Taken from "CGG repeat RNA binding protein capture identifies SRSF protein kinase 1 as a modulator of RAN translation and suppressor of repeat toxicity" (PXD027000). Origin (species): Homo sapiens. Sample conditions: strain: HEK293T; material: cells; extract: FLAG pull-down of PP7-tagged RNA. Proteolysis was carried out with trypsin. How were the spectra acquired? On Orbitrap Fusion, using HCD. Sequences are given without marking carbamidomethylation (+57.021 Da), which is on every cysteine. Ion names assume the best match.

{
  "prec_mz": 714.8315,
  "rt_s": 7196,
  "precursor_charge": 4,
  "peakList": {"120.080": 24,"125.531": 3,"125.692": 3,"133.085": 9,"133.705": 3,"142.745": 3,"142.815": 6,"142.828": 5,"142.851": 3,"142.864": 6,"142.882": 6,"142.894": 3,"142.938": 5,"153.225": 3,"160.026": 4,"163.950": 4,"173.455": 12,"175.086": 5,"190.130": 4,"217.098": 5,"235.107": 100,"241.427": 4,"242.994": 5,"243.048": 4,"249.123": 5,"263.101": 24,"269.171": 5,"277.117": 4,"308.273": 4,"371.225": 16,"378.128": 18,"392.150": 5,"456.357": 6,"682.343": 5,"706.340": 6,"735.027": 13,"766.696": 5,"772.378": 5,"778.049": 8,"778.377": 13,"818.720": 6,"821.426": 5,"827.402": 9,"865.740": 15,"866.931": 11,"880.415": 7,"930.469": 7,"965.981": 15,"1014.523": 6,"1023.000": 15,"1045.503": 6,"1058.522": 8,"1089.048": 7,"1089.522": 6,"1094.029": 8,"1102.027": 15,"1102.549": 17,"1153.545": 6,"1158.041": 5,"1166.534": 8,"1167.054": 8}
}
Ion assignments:
269.17 y2
682.34 y5
930.47 y14^2+
965.98 y15^2+
1023.00 y16^2+
1058.52 y17^2+
1102.03 y18^2+
735.03 y18^3+
778.05 y19^3+
263.10 b2
378.13 b3
1158.04 y19-NH3^2+
235.11 a2
249.12 int. FE-CO
277.12 int. FE
120.08 F immonium
778.38 y19^3+ 13C
Plausible peptides:
#1 DFDFESANAQFNK[Label:13C(6)15N(2)]EEIDR[Label:13C(6)15N(4)]EFHNK[Label:13C(6)15N(2)] 90%
Mods: a heavy SILAC label on K13, a heavy SILAC label on R18 and a heavy SILAC label on K23
Theoretical neutral mass: 2855.2997 Da
Error: -1.0 ppm
Protein: Protein LSM14 homolog A (LSM14A, Q8ND56)
Protein positions: 295-317
Measured neutral mass: 2855.297 Da
Order not fixed by the main ion series: D1-F2, Q10-R18, E19-H21, N22-K23